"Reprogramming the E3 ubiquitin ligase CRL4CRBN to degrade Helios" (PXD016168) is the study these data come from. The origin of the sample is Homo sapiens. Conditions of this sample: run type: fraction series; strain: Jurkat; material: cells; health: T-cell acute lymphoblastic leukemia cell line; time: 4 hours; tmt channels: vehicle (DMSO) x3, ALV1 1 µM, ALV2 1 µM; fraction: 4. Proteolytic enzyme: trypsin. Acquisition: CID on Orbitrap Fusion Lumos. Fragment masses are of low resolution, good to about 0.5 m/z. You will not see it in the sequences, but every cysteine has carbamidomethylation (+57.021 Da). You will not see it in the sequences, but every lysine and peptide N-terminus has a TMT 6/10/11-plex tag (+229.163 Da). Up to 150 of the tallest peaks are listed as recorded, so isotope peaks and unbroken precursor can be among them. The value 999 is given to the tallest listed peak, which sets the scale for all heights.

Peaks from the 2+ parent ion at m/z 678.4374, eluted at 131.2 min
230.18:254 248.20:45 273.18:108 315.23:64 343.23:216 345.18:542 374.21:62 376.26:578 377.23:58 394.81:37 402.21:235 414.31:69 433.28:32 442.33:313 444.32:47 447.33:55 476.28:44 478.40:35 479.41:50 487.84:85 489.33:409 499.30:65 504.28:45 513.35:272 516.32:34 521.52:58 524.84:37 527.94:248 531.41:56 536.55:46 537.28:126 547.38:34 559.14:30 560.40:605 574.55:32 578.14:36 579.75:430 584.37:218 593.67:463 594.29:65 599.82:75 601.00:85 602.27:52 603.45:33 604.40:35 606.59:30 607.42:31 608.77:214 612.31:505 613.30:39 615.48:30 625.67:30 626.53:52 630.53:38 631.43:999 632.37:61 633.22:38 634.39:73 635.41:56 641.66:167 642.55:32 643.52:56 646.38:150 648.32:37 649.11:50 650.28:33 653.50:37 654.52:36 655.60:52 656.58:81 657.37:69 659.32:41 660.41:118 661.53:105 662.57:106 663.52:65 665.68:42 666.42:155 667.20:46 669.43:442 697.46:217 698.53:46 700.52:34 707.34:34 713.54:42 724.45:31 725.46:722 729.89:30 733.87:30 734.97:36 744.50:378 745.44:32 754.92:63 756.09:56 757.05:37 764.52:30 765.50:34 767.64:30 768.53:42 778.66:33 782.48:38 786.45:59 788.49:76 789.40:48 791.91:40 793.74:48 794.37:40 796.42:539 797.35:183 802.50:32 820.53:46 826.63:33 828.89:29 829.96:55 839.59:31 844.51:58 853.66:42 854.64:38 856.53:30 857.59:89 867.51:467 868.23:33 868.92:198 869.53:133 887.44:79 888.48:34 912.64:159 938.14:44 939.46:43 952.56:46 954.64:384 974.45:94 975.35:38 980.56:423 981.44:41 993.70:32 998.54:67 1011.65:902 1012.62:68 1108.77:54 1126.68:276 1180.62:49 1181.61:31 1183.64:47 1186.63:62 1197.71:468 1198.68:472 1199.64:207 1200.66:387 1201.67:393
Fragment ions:
| m/z | ion |
|---|---|
| 345.18 | b1 |
| 374.21 | a2 |
| 376.26 | y1 |
| 377.23 | y1 isotope |
| 402.21 | b2 |
| 489.33 | y2 |
| 499.30 | b3 |
| 560.40 | y3 |
| 584.37 | a4 |
| 594.29 | b4-H2O |
| 612.31 | b4 |
| 613.30 | b4 isotope |
| 631.43 | y4 |
| 632.37 | y4 isotope |
| 669.43 | precursor-H2O++ |
| 697.46 | a5 |
| 725.46 | b5 |
| 744.50 | y5 |
| 745.44 | y5 isotope |
| 796.42 | b6 |
| 797.35 | b6 isotope |
| 857.59 | y6 |
| 867.51 | b7 |
| 954.64 | y7 |
| 980.56 | b8 |
| 981.44 | b8 isotope |
| 1011.65 | y8 |
| 1012.62 | y8 isotope |
Ranked matches:
1) DGPLLAALK (prob. 0.99)
Modified residues: only the fixed ones; Error: +0.9 ppm; Intensity explained: 47%; Protein: Midasin (MDN1, Q9NU22); Protein positions: 1807-1815; Protein's organism: Homo sapiens; Observed mass: 1354.860 Da; Residues the ladder does not order: none